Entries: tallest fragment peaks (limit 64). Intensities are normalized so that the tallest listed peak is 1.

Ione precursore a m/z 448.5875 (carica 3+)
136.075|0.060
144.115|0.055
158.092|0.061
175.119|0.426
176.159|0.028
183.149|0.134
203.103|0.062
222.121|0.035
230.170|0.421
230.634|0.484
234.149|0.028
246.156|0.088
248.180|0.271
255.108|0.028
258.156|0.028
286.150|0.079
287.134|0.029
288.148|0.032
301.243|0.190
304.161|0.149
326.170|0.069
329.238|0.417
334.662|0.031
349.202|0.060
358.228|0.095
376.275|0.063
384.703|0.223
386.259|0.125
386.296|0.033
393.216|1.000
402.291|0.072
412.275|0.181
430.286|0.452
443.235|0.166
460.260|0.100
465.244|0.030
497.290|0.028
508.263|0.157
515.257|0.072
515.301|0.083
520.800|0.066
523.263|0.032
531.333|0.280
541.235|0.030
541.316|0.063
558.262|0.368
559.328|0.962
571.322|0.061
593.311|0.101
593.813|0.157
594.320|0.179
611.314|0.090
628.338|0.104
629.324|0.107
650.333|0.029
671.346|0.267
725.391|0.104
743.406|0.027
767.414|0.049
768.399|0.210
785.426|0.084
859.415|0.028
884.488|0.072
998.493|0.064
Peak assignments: 175.119 [y1+]; 304.161 [y2+]; 460.260 [y3+]; 230.634 [y3++]; 288.148 [y4++]; 785.426 [y6+]; 393.216 [y6++]; 508.263 [y8++]; 329.238 [b1+]; 430.286 [b2+]; 559.328 [b3+]; 884.488 [b6+]; 520.800 [b7++]; 158.092 [y1-NH3+]; 286.150 [y2-H2O+]; 287.134 [y2-NH3+]; 443.235 [y3-NH3+]; 222.121 [y3-NH3++]; 558.262 [y4-NH3+]; 671.346 [y5-NH3+]; 767.414 [y6-H2O+]; 768.399 [y6-NH3+]; 384.703 [y6-NH3++]; 998.493 [y8-NH3+]; 412.275 [b2-H2O+]; 541.316 [b3-H2O+]; 301.243 [a1+]; 402.291 [a2+]; 531.333 [a3+]; 326.170 [internal-PLD]; 611.314 [internal-PLDRE]; 230.170 [cleaved tag]
Best match: [TMT6plex]-VTEPLDRER, 0.99
Monoisotopic mass: 1342.7408 Da; Cleavages seen: 7 of 8; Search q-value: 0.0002; Order not fixed by the main ion series: P4-L5

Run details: The origin of the sample is Homo sapiens. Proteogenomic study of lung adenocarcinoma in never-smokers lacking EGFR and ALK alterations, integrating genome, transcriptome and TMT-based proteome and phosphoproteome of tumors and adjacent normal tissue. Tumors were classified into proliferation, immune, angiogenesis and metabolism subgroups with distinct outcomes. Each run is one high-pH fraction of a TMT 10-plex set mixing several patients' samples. Sample details: material: lung tissue; clinical group: never-smoker lung adenocarcinoma without EGFR or ALK alteration; extract: tryptic peptides, high-pH reversed-phase fraction, global proteome; fraction: 21. Protease used: trypsin. For these measurements the instrument was Q Exactive and fragmentation was done by HCD.